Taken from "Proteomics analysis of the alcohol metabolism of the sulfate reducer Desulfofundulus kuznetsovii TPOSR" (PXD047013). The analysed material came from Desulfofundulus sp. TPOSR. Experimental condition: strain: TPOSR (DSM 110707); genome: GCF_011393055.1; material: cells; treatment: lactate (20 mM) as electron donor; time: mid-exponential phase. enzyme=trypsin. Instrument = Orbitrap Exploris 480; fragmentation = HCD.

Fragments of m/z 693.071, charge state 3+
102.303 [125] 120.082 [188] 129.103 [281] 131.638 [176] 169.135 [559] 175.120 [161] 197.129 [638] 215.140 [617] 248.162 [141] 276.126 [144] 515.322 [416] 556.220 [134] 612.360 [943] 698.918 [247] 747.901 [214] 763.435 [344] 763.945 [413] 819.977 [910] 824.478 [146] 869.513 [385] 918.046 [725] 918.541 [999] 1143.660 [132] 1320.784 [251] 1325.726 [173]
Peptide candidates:
- EIPVLEALARVEEIPGLTK (confidence 90%)
From protein: ATP-dependent DNA helicase (SAMN02745219_02421, A0A1M6IUB1) | Location: 431-449 | Observed mass: 2076.191 Da | Residues the ladder does not order: E1-I2, A7-I14, P15-L17, T18-K19
Fragment assignments:
y1-H2O: 129.10
PV-CO internal: 169.14
PV internal: 197.13
a2: 215.14
y2: 248.16
y5: 515.32
y17 3+: 612.36
y13 2+: 698.92
y14 2+: 763.44
y15 2+: 819.98
y16 2+: 869.51
y17 2+: 918.05
b9-H2O: 918.54